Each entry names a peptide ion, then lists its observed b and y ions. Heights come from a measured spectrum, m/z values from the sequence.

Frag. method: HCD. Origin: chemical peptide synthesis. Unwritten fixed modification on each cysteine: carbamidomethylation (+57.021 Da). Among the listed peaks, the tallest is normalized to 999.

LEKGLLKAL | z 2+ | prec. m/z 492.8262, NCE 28
132.102 230 y1
203.139 350 y2
243.134 460 b2
331.234 240 y3
371.229 80 b3
371.763 999 y7(2+)
391.760 70 b7(2+)
427.279 509 b8(2+)
428.250 70 b4
436.284 410 y8(2+)
444.318 140 y4
541.334 150 b5
557.402 70 y5
614.424 639 y6
654.419 350 b6
742.519 729 y7
782.513 240 b7
871.561 180 y8

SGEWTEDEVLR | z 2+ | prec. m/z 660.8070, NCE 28
145.061 160 b2
175.119 100 y1
274.103 370 b3
288.203 110 y2
387.271 80 y3
431.219 30 y7(2+)
460.183 150 b4
516.314 110 y4
524.259 140 y8(2+)
561.230 70 b5
588.780 10 y9(2+)
631.341 280 y5
690.273 20 b6
760.384 509 y6
861.431 999 y7
1047.510 450 y8
1176.553 20 y9

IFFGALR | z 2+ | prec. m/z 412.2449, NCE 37
175.119 669 y1
261.160 110 b2
288.203 50 y2
359.240 30 y3
416.262 390 y4
563.330 999 y5
710.398 370 y6

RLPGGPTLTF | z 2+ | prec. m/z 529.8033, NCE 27
166.086 569 y1
267.134 999 y2
270.192 240 b2
289.674 30 b6(2+)
340.198 130 b7(2+)
380.218 40 y3
396.740 210 b8(2+)
424.267 130 b4
447.264 879 b9(2+)
481.288 100 b5
578.318 20 y5
679.389 410 b7
789.414 100 y8
792.473 949 b8
893.520 350 b9

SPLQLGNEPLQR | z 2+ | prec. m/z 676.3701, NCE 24
175.119 80 y1
185.092 110 b2
298.176 160 b3
303.178 40 y2
416.262 20 y3
426.235 460 b4
513.314 460 y4
527.786 80 y9(2+)
539.319 370 b5
584.328 150 y10(2+)
596.340 70 b6
632.854 200 y11(2+)
642.357 130 y5
710.383 40 b7
756.400 150 y6
813.421 999 y7
839.426 160 b8
926.505 639 y8
1049.563 20 b10
1054.564 280 y9
1167.648 90 y10
1177.621 30 b11

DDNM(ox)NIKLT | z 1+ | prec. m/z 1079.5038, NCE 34
231.061 150 b2
345.104 639 b3
361.245 749 y3
474.329 130 y4
492.139 999 b4
588.372 100 y5
606.182 759 b5
719.266 729 b6
735.407 80 y6
847.361 70 b7
849.450 80 y7
960.445 440 b8

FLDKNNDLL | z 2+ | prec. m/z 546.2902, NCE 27
132.102 220 y1
245.186 110 y2
261.160 220 b2
366.687 10 b6(2+)
376.187 40 b3
424.201 709 b7(2+)
480.743 100 b8(2+)
504.282 20 b4
618.325 20 b5
716.394 40 y6
732.367 40 b6
831.421 549 y7
847.394 999 b7
944.505 110 y8
960.479 270 b8